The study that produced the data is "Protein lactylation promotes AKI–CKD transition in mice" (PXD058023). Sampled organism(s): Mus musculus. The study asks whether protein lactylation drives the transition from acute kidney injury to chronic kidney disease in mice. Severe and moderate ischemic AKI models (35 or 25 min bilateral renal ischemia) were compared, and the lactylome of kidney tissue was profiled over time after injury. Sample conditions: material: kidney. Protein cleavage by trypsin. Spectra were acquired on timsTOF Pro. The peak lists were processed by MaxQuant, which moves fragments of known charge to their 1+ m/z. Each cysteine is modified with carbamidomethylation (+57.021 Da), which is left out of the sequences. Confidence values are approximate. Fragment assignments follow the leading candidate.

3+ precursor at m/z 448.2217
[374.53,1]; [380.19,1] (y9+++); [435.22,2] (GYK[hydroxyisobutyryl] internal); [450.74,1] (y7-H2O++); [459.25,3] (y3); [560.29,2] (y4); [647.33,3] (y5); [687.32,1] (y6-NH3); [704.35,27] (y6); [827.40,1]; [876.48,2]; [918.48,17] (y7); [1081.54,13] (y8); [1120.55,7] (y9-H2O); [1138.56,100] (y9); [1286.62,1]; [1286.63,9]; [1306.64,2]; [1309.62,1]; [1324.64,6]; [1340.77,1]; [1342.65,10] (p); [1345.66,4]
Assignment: GFGYK[hydroxyisobutyryl]GSTFHR (very likely, 90%)
Formula: C62H87N17O17 | Monoisotopic mass: 1341.6466 Da | Error: -2.5 ppm | Explained intensity: 87% | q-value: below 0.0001 | Taxon: Mus musculus